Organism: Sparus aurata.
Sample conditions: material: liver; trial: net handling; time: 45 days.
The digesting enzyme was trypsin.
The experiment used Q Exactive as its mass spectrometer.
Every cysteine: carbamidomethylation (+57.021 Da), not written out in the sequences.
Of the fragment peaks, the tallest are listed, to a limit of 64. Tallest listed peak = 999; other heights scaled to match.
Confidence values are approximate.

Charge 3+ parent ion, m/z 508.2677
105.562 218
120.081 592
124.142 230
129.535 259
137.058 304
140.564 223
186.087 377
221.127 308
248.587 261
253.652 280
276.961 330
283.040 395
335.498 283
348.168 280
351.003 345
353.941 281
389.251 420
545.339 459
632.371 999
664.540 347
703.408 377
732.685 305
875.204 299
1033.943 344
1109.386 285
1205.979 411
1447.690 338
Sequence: ANATEYGLASGVITR (confidence 0.90)
Molecular formula: C65H107N19O23 | Theoretical neutral mass: 1521.7787 Da | Matched intensity: 28% | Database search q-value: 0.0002 | Protein: Aldehyde dehydrogenase 1 family member L1 (ALDH1L1, A0A671UEE5) | Protein positions: 875-889 | Organism: Sparus aurata | Precursor neutral mass: 1521.781 Da
Fragment ions: 186.087 = b2, 389.251 = y3, 545.339 = y5, 632.371 = y6, 703.408 = y7